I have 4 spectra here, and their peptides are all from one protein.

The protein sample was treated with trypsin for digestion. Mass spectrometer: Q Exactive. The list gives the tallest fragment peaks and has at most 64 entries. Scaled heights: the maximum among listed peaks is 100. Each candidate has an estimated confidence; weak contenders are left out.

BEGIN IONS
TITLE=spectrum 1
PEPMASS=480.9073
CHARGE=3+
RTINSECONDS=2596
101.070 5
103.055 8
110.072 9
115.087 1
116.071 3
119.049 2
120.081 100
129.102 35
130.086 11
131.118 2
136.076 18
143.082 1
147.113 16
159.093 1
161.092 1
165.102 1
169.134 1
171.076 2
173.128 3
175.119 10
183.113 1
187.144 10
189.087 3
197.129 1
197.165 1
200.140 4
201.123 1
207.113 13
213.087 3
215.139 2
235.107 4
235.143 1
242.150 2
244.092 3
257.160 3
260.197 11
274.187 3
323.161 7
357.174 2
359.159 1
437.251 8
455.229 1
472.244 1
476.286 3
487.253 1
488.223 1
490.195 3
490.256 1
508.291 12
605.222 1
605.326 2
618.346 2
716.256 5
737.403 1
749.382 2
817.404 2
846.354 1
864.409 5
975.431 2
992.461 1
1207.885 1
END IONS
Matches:
  FSTLQDMKDDIK [99%]
Assigned peaks: 120.081 [immonium F] | 129.102 [y(1)-18] | 147.113 [y(1)] | 207.113 [a(2)] | 130.086 [y(1)-17] | 260.197 [y(2)] | 187.144 [internal TL-28] | 864.409 [y(7)] | 101.070 [immonium Q] | 235.107 [b(2)] | 490.195 [internal DMKD] | 189.087 [internal ST] | 244.092 [internal QD] | 215.139 [internal TL] | 242.150 [internal LQ] | 975.431 [y(8)-17] | 618.346 [y(5)] | 171.076 [internal ST-18] | 357.174 [internal LQD] | 749.382 [y(6)] | 488.223 [y(8)-17^2] | 490.256 [y(4)] | 992.461 [y(8)] | 161.092 [internal ST-28] | 197.129 [internal TL-18] | 472.244 [y(4)-18]
Probably mixed in: YAKIEPDIAYVR, charge 3, m/z 479.93; its peaks: 175.119 [y(1)] | 274.187 [y(2)] | 437.251 [y(3)] | 476.286 [b(4)] | 508.291 [y(4)] | 605.326 [b(5)] | 817.404 [b(7)]

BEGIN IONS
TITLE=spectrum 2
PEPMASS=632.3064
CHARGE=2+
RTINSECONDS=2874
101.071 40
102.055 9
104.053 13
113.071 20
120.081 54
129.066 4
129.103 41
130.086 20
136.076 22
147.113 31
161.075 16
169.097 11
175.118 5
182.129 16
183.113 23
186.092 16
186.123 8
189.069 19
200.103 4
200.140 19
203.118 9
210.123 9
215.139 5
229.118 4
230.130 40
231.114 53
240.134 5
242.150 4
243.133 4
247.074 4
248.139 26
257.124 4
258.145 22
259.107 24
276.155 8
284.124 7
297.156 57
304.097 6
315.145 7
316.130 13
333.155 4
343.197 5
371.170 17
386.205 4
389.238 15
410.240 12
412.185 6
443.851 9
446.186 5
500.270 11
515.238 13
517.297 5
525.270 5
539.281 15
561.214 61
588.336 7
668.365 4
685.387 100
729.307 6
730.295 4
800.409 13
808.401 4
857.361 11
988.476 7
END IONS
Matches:
  QFGMDPAQLEK [99%]
Assigned peaks: 685.387 [y(6)] | 561.214 [b(5)-18] | 297.156 [internal PAQ] | 120.081 [immonium F] | 129.103 [y(1)-18] | 101.071 [a(1)] | 147.113 [y(1)] | 248.139 [a(2)] | 259.107 [b(2)-17] | 258.145 [y(2)-18] | 130.086 [y(1)-17] | 189.069 [internal GM] | 161.075 [internal GM-28] | 389.238 [y(3)] | 539.281 [internal PAQLE] | 800.409 [y(7)] | 316.130 [b(3)-17] | 104.053 [immonium M] | 410.240 [internal PAQL] | 169.097 [internal PA] | 500.270 [y(4)-17] | 857.361 [b(8)-18] | 102.055 [immonium E] | 276.155 [y(2)] | 315.145 [b(3)-18] | 988.476 [y(9)] | 284.124 [internal DPA] | 588.336 [y(5)] | 729.307 [b(7)-18] | 412.185 [internal DPAQ] | 304.097 [internal GMD] | 343.197 [y(6)^2] | 446.186 [b(4)-18] | 517.297 [y(4)] | 215.139 [internal LE-28] | 242.150 [internal QL] | 668.365 [y(6)-17] | 247.074 [internal MD] | 243.133 [internal LE] | 333.155 [b(3)] | 200.103 [internal AQ]

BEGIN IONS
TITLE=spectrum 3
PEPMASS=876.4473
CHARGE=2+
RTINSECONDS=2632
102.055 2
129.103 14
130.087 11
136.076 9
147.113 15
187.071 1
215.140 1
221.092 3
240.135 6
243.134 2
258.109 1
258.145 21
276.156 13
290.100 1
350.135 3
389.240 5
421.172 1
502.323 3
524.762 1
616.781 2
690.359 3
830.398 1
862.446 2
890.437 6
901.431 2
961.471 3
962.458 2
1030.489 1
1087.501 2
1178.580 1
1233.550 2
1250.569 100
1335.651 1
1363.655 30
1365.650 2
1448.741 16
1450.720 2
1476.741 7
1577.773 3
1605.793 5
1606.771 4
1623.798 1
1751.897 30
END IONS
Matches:
  YGEALRAEASSDLIEK [99%]
Assigned peaks: 1250.569 [b(12)] | 1363.655 [b(13)] | 258.145 [y(2)-18] | 1448.741 [a(14)] | 147.113 [y(1)] | 129.103 [y(1)-18] | 276.156 [y(2)] | 130.087 [y(1)-17] | 136.076 [immonium Y] | 1476.741 [b(14)] | 890.437 [b(8)] | 1605.793 [b(15)] | 389.240 [y(3)] | 221.092 [b(2)] | 350.135 [b(3)] | 961.471 [b(9)] | 690.359 [b(6)] | 502.323 [y(4)] | 616.781 [b(12)-18^2] | 862.446 [y(8)] | 102.055 [immonium E] | 1233.550 [b(12)-17] | 243.134 [internal IE] | 1335.651 [a(13)] | 215.140 [internal IE-28] | 258.109 [internal GEA] | 421.172 [b(4)] | 290.100 [internal SSD] | 1030.489 [b(10)-18] | 524.762 [b(10)^2] | 187.071 [internal GE]

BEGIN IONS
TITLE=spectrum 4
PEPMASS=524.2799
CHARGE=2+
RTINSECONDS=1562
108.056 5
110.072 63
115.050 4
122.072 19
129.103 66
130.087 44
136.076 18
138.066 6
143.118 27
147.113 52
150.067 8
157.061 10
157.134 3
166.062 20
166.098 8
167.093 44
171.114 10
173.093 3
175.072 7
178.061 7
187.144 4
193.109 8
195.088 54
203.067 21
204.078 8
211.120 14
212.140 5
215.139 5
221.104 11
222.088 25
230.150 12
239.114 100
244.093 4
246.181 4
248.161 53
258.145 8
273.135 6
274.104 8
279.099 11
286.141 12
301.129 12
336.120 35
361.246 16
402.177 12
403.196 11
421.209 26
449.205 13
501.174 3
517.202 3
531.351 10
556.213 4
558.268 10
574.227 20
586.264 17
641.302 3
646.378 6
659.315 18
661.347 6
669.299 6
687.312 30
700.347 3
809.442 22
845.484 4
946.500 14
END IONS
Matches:
  THYDGIITK [99%]
Assigned peaks: 239.114 [b(2)] | 129.103 [y(1)-18] | 110.072 [immonium H] | 248.161 [y(2)] | 147.113 [y(1)] | 130.087 [y(1)-17] | 336.120 [internal YDG] | 687.312 [b(6)] | 143.118 [internal GI-28] | 809.442 [y(7)] | 574.227 [b(5)] | 659.315 [a(6)] | 136.076 [immonium Y] | 361.246 [y(3)] | 946.500 [y(8)] | 211.120 [a(2)] | 449.205 [internal YDGI] | 286.141 [internal DGI] | 402.177 [b(3)] | 301.129 [internal HY] | 230.150 [y(2)-18] | 221.104 [b(2)-18] | 279.099 [internal YD] | 171.114 [internal GI] | 531.351 [y(5)] | 669.299 [b(6)-18] | 646.378 [y(6)] | 273.135 [internal HY-28] | 215.139 [internal IT] | 556.213 [b(5)-18] | 187.144 [internal IT-28] | 517.202 [b(4)]

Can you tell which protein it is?
Trigger factor (tig, A0AAE6M8H5, Treponema phagedenis).

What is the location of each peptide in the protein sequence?
THYDGIITK (34-42), YGEALRAEASSDLIEK (66-81), FSTLQDMKDDIK (276-287), QFGMDPAQLEK (337-347).

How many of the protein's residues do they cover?
10% coverage, from 48 of 463 residues.